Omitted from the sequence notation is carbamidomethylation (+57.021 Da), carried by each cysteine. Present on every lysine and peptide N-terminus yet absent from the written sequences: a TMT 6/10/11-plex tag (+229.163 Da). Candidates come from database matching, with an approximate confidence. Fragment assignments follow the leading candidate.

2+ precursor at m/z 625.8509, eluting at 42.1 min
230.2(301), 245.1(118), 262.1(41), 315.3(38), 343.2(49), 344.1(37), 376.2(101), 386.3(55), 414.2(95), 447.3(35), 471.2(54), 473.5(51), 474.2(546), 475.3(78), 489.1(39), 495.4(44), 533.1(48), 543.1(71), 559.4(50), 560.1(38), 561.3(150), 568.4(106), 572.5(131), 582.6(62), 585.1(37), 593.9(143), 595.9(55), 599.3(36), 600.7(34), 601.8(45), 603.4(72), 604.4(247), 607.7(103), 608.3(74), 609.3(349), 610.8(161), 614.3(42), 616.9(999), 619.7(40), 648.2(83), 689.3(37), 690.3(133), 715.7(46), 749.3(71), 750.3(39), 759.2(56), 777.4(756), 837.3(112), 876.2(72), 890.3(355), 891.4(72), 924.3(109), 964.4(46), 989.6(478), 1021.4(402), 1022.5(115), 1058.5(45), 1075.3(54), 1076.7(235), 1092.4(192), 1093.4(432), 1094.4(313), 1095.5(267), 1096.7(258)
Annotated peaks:
* 245.1 = y2-NH3
* 262.1 = y2
* 343.2 = y3-H2O
* 386.3 = a2
* 414.2 = b2
* 474.2 = y4
* 475.3 = y4 isotope
* 533.1 = a3
* 543.1 = b3-H2O
* 561.3 = b3
* 603.4 = y5
* 616.9 = p-H2O++
* 648.2 = b4
* 690.3 = y6
* 749.3 = a5
* 759.2 = b5-H2O
* 777.4 = b5
* 837.3 = y7
* 890.3 = b6
* 891.4 = b6 isotope
* 924.3 = y8
* 989.6 = b7
* 1058.5 = b8-H2O
* 1076.7 = b8
Suggested sequence: PSFSELVSR (99%)
Mods: only the fixed ones | Formula: C53[13C]4H92N13[15N]O17 | Theoretical neutral mass: 1249.6869 Da | Mass error: +0.2 ppm | Backbone bonds with an ion: 8 of 8 | Protein: Hepatocyte growth factor receptor (MET, P08581) | Residues: 1328-1336 | Taxon: Homo sapiens | Neutral mass: 1249.687 Da

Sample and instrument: The biological material was derived from Homo sapiens. Recorded for this sample: material: cells (streptavidin-enriched proximity-labeled proteins); genotype: doxycycline-inducible AT1R-APEX overexpression; extract: biotin-streptavidin enrichment; method: TMT multiplexed labeling, Orbitrap. Digestion enzyme: trypsin. How were the ions fragmented? By CID. Low-resolution MS/MS; allow 0.5 m/z on fragment masses.